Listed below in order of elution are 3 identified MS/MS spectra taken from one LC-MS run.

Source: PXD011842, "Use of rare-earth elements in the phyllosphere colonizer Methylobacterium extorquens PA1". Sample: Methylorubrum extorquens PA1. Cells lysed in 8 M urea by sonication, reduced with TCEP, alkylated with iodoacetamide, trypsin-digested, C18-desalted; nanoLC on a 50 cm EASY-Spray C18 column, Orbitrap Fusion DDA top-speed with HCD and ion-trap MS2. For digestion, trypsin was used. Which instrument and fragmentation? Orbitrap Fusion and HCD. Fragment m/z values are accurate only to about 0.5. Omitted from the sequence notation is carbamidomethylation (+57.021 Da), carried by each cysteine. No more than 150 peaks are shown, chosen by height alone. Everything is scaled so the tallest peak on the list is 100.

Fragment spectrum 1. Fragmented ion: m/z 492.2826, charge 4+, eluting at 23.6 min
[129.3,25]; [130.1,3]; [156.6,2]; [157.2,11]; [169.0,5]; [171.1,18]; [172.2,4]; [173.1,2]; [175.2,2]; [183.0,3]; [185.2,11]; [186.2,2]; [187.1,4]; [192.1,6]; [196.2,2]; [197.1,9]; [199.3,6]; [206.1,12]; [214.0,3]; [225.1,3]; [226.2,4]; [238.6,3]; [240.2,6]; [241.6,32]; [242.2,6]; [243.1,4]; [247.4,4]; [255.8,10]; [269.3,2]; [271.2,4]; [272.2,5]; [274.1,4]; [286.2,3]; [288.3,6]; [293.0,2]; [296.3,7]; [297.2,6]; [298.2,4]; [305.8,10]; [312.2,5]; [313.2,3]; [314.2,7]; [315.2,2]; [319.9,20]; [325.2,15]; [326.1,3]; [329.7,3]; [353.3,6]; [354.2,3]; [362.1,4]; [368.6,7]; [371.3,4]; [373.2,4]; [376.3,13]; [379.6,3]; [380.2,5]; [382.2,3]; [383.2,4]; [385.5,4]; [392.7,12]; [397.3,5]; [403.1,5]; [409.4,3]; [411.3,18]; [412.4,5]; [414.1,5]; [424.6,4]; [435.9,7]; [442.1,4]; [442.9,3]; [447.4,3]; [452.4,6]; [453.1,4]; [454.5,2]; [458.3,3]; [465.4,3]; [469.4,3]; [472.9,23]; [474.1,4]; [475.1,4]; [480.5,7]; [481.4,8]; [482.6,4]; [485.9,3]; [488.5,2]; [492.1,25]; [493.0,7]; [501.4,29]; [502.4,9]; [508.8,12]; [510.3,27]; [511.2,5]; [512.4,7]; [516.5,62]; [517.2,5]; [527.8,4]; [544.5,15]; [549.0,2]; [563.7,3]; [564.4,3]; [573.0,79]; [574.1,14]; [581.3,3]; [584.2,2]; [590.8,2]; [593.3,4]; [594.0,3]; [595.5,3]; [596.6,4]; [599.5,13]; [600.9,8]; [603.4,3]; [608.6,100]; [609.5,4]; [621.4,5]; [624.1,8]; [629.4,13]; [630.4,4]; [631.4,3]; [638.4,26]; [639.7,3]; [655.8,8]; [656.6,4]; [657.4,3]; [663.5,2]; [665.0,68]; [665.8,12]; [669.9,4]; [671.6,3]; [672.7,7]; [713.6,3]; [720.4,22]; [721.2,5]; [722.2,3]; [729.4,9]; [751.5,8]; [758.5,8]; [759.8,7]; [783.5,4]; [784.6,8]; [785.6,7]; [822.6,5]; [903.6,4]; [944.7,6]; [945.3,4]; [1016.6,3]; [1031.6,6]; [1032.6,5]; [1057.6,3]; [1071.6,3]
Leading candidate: GKGAPVQIALSGEEKPTRK
Conf.: 99%
Not ruled out: none in contention
PTMs: none
Calculated mass: 1965.1007 Da
Error: +0.3 ppm
Matched intensity: 48%
Bond coverage: 11 of 18
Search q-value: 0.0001
Order taken from the database: G1-A4, G12-E13, P16-K19
Annotated peaks:
206.1 b5^2
255.8 b6^2
314.2 b4
319.9 b7^2
376.3 b8^2
411.3 b5
412.4 b5 isotope
472.9 y8^2
501.4 y4
502.4 y4 isotope
510.3 b6
511.2 b6 isotope
516.5 y9^2
573.0 y10^2
599.5 y11-H2O^2
608.6 y11^2
629.4 y5
630.4 y5 isotope
638.4 b7
665.0 y12^2
720.4 y13-NH3^2 or y13-H2O^2
729.4 y13^2
751.5 b8
758.5 y6
822.6 b9
1031.6 y9
1032.6 y9 isotope

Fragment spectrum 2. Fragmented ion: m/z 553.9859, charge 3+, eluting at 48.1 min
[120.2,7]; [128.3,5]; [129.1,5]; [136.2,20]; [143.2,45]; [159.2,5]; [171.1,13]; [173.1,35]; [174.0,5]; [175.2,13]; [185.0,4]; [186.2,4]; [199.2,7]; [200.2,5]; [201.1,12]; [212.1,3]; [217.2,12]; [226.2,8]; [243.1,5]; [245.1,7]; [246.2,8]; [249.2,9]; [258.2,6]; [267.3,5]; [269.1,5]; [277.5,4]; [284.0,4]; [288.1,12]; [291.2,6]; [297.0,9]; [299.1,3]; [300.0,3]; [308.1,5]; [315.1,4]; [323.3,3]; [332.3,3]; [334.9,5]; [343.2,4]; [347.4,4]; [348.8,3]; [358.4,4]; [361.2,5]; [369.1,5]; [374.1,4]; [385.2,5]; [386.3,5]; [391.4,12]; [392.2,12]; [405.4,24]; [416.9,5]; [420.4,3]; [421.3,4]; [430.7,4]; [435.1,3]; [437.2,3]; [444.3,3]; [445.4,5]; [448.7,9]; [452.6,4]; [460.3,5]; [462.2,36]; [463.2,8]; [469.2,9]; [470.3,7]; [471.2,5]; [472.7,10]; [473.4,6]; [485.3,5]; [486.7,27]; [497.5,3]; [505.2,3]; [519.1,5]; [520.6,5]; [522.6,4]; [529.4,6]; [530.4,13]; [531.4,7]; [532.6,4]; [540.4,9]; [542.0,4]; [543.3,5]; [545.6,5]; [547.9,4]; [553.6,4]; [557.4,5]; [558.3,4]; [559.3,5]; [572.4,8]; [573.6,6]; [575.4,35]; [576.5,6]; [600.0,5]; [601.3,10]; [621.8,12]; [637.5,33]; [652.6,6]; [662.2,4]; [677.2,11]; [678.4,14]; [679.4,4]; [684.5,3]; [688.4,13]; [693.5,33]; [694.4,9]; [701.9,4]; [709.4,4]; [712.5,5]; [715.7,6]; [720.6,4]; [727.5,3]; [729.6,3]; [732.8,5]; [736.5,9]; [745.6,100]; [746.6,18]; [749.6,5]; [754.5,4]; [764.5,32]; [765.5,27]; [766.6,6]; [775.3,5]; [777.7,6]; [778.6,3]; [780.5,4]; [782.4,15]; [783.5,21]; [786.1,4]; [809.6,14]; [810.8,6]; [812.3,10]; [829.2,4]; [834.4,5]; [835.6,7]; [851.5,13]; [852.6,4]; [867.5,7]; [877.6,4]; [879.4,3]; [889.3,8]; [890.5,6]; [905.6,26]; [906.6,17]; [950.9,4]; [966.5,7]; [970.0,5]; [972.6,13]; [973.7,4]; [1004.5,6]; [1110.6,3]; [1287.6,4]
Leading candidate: KKDLPGGLYIIGTER
Conf.: 99%
Not ruled out: none in contention
PTMs: none
Calculated mass: 1658.9356 Da
Error: +0.2 ppm
Matched intensity: 23%
Bond coverage: 6 of 14
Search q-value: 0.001
From protein: Protein translocase subunit SecA (secA, B7KUB4)
Order taken from the database: K1-L4, P5-L8, G12-E14
Annotated peaks:
136.2 imm. Y
175.2 y1
288.1 y5^2
405.4 b8^2
444.3 y4-H2O
462.2 y4
463.2 y4 isotope
485.3 b4
486.7 b9^2
557.4 y5-H2O
575.4 y5
576.5 y5 isotope
678.4 b7-H2O
688.4 y6
693.5 y13-H2O^2
809.6 b8
851.5 y7
852.6 y7 isotope
972.6 b9
973.7 b9 isotope

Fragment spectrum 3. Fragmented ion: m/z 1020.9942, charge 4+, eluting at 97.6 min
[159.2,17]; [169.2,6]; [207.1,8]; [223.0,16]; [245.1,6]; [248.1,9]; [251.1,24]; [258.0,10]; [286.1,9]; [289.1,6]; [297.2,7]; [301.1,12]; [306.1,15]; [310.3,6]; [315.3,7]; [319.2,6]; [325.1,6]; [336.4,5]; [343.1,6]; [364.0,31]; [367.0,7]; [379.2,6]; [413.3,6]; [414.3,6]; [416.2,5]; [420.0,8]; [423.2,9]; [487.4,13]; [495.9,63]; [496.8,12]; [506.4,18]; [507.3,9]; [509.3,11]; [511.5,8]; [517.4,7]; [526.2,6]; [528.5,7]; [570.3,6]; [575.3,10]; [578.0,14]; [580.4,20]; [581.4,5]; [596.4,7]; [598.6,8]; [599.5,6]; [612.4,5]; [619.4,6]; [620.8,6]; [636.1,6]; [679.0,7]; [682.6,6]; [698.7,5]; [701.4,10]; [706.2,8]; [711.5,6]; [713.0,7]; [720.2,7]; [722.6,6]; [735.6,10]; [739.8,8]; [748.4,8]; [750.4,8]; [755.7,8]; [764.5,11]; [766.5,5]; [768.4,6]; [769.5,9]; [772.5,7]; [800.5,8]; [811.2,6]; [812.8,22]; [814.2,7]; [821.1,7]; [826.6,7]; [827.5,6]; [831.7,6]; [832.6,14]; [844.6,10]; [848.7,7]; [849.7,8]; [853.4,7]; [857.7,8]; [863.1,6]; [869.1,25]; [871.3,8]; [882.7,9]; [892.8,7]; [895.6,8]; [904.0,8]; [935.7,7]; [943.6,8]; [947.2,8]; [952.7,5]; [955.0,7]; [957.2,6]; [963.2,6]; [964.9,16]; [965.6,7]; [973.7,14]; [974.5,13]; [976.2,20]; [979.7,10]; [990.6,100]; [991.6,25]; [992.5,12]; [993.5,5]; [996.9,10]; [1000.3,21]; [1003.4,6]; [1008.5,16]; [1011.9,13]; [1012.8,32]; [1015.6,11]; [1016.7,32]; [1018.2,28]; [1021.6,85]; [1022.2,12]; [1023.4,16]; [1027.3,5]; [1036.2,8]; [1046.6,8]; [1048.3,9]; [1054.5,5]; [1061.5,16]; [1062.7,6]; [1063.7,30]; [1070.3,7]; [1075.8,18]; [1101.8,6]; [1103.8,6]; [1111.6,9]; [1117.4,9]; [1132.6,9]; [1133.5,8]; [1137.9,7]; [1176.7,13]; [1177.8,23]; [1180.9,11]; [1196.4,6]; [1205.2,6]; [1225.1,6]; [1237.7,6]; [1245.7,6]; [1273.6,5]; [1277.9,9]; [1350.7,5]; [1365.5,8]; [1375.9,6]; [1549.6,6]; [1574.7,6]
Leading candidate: SYLYAMGLTTEQIHQPLVGVASCWNEAAPCNISLMR
Conf.: 90%
Not ruled out: none in contention
PTMs: only the fixed ones
Calculated mass: 4079.9366 Da
Error: +2.7 ppm
Matched intensity: 28%
Bond coverage: 12 of 35
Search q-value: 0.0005
From protein: Dihydroxy-acid dehydratase (ilvD, A0A1P8QVI2)
Order taken from the database: S1-Y2, Y4-T9, T10-Q15, P16-V18, G19-S22, C23-E26, P29-N31, S33-L34, M35-R36
Annotated peaks:
159.2 imm. W
223.0 a2
251.1 b2
306.1 y2
364.0 b3
495.9 y8^2
506.4 y4
509.3 b4-H2O
619.4 y5
869.1 b15^2
990.6 y8
991.6 y8 isotope
1000.3 b9
1016.7 precursor-H2O^4
1023.4 b18^2
1061.5 y9
1062.7 y9 isotope
1132.6 y10
1133.5 y10 isotope
1180.9 b22^2
1277.9 y34^3